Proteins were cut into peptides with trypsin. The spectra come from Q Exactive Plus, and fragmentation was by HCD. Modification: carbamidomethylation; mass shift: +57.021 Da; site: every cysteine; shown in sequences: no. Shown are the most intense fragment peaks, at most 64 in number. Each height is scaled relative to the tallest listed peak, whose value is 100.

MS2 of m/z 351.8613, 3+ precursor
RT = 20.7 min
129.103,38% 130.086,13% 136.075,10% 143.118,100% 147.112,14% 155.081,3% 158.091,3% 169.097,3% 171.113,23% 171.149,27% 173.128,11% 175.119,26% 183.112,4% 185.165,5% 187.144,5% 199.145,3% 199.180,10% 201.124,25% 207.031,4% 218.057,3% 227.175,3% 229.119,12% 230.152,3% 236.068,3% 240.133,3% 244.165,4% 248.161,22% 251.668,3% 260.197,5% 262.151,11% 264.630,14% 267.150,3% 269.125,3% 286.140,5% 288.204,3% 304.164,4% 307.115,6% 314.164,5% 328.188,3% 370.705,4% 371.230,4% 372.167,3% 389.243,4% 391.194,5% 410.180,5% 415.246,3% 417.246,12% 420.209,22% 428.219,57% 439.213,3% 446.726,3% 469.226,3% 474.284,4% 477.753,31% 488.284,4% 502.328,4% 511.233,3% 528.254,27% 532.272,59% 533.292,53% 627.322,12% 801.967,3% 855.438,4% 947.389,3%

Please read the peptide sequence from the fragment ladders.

The precursor at m/z 351.8613, charge 3+, has a neutral mass of 1052.562 Da.

y series (read from the C-terminus; start 19.018, water plus a proton):
y1 175.119: +156.101 = R
y2 262.151: +87.032 = S
y3 391.194: +129.043 = E
y4 528.254: +137.060 = H
y5 627.322: +99.068 = V
y7 855.438: +228.116 = a mass that would fit D + L/I, or E + V
The gap from the last y ion to the whole peptide (MH+) is 198.13, which corresponds to possibly V + V

These steps get as far as (198.13 Da)(228.116 Da)VHESR, leaving the gaps open.

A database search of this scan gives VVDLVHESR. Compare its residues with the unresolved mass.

VV weighs 198.137, for the gap of 198.13.
DL weighs 228.111, for the gap of 228.116.
Its calculated mass is 1052.561 Da, and the precursor gives 1052.562.

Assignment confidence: high
Ion assignments:
- 158.09: y1-NH3
- 171.15: a2
- 175.12: y1
- 199.15: b2
- 262.15: y2
- 264.63: y4^2+
- 314.16: y5^2+
- 328.19: internal VDL
- 370.71: y6^2+
- 391.19: y3
- 428.22: y7^2+
- 477.75: y8^2+
- 511.23: y4-NH3
- 528.25: y4
- 627.32: y5
- 855.44: y7